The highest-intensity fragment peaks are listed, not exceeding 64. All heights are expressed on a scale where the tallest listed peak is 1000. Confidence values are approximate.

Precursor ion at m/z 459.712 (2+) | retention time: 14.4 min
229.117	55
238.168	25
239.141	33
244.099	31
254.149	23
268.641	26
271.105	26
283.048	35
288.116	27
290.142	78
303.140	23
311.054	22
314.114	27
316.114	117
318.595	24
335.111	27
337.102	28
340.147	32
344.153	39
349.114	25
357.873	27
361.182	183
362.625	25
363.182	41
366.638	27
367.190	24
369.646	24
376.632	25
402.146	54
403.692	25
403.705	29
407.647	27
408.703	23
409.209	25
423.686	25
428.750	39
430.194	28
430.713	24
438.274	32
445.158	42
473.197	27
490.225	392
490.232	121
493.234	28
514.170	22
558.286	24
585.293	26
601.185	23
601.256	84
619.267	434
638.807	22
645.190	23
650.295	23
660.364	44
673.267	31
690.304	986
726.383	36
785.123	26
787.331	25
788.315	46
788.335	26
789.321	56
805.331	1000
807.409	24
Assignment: IDAEEADR
Confidence: secure, 99%
Other possibilities: none
Mods: none; Chemical formula: C36H59N11O17; Calculated mass: 917.4090 Da; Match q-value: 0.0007; Taxon: Caulobacter vibrioides; Observed mass: 917.409 Da; Specificity: one end was not made by the enzyme; Stretches of unproven order: D7-R8
Interpreted peaks:
ion	m/z
b2	229.117
y2	290.142
int DAE	316.114
y3-NH3	344.153
y3	361.182
int DAEE	445.158
y4-NH3	473.197
y4	490.225
y5-H2O	601.256
y5	619.267
y6	690.304
y7	805.331

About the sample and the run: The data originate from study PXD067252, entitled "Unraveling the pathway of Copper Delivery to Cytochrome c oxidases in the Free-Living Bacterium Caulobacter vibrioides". Derived from Caulobacter vibrioides NA1000. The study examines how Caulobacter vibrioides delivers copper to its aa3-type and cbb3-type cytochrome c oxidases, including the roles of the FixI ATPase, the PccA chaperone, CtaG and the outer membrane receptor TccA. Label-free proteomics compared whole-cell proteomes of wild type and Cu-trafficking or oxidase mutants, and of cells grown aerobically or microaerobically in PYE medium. Cleaved with trypsin. Tandem mass spectra were obtained on timsTOF Pro.